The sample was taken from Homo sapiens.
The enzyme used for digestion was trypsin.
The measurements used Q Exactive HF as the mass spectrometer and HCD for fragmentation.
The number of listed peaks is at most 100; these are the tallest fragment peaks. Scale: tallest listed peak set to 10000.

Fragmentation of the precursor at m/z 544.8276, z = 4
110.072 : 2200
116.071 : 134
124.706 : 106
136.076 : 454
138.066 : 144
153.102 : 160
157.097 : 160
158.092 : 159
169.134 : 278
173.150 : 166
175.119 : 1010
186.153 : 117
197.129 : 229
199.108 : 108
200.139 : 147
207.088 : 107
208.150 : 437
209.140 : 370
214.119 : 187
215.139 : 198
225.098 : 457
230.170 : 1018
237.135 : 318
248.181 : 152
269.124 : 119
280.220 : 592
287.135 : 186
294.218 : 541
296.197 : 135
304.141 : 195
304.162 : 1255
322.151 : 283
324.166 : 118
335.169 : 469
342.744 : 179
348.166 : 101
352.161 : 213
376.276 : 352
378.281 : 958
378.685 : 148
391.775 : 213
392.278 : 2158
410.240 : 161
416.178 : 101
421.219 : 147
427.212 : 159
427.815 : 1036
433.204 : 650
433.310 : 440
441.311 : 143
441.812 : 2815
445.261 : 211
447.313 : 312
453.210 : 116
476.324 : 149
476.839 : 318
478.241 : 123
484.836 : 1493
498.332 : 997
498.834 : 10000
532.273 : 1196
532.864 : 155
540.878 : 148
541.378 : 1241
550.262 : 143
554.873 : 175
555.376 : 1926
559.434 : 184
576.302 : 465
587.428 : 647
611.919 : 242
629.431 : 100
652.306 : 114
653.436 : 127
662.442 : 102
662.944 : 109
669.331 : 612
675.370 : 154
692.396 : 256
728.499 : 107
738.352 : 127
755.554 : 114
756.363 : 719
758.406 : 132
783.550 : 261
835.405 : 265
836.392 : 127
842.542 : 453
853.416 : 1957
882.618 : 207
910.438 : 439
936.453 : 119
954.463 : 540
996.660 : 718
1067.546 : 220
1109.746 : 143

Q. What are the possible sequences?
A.
- [TMT6plex]-K[TMT6plex]PVVNIITPSHVEER (99%)

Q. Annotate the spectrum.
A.
- y(1), 175.119
- y(2), 304.162
- y(3), 433.204
- y(4), 532.273
- y(5), 669.331
- y(5)++, 335.169
- y(6), 756.363
- y(6)++, 378.685
- y(7), 853.416
- y(7)++, 427.212
- y(8), 954.463
- y(9), 1067.546
- b(1), 587.428
- b(1)++, 294.218
- b(2)++, 342.744
- b(3), 783.550
- b(3)++, 392.278
- b(4), 882.618
- b(4)++, 441.812
- b(5), 996.660
- b(5)++, 498.834
- b(6), 1109.746
- b(6)++, 555.376
- b(7)++, 611.919
- b(8)++, 662.442
- y(1)-NH3, 158.092
- y(2)-NH3, 287.135
- y(3)-NH3, 416.178
- y(5)-NH3, 652.306
- y(6)-H2O, 738.352
- y(7)-H2O, 835.405
- y(7)-NH3, 836.392
- y(8)-H2O, 936.453
- b(8)-H2O++, 653.436
- a(1), 559.434
- a(3), 755.554
- internal PV-CO, 169.134
- internal PV, 197.129
- internal TP, 199.108
- internal SH-H2O, 207.088
- internal HV-CO, 209.140
- internal VN, 214.119
- internal IT, 215.139
- internal SH, 225.098
- internal HV, 237.135
- internal PVV, 296.197
- internal PSH-H2O, 304.141
- internal PSH, 322.151
- internal SHV, 324.166
- internal PVVN, 410.240
- internal PSHV, 421.219
- internal SHVE, 453.210
- internal PSHVE, 550.262
- imm. H, 110.072
- cleaved tag, 230.170
- b(8)++ iso1, 662.944

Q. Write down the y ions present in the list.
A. y1, y2, y3, y4, y5, y6, y7, y8 and y9.

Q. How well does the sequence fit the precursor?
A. The calculated m/z is 544.8268, so the error is +1.5 ppm.

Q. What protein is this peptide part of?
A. Kynureninase (KYNU, Q16719), residues 385 to 399.